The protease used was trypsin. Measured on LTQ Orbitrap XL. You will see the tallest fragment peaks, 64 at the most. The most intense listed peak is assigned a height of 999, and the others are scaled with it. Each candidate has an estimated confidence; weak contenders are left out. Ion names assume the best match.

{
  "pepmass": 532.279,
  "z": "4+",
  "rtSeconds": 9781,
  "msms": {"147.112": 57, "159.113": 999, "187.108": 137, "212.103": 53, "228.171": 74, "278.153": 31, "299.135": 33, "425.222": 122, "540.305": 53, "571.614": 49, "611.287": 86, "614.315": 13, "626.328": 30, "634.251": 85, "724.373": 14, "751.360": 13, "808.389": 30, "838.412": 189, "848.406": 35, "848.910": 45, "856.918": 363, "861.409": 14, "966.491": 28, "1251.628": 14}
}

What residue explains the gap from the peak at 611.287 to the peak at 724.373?
Subtraction gives 113.086, which matches the residue mass of leucine or isoleucine (L/I) (113.084).

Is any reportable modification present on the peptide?
No reportable modification.

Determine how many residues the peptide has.
Length: 19 residues.

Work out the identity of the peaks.
y1 = 147.112, a2 = 159.113, b2 = 187.108, int(PN) = 212.103, int(VK) = 228.171, y2 = 278.153, int(PNS) = 299.135, y3 = 425.222, y9++ = 540.305, y15+++ = 571.614, y5 = 611.287, y16+++ = 614.315, y11++ = 626.328, int(PNSYGD) = 634.251, y6 = 724.373, y13++ = 751.360, y14++ = 808.389, y7 = 838.412, y15-NH3++ = 848.406, y15-NH3++ iso1 = 848.910, y15++ = 856.918, y8 = 966.491, y11 = 1251.628

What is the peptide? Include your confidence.
SVVKPNSYGDIKNLADFMK
How sure: high, 99%

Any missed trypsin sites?
The number of missed sites is 1: after K12.

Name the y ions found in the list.
y1, y2, y3, y5, y6, y7, y8, y9, y11, y13, y14, y15 and y16.

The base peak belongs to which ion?
The peak at m/z 159.113 is a2: the first 2 residues (SV), charge 1+, minus CO.

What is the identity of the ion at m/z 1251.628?
The peak at m/z 1251.628 is assigned to y11, which represents the last 11 residues (GDIKNLADFMK), charge 1+.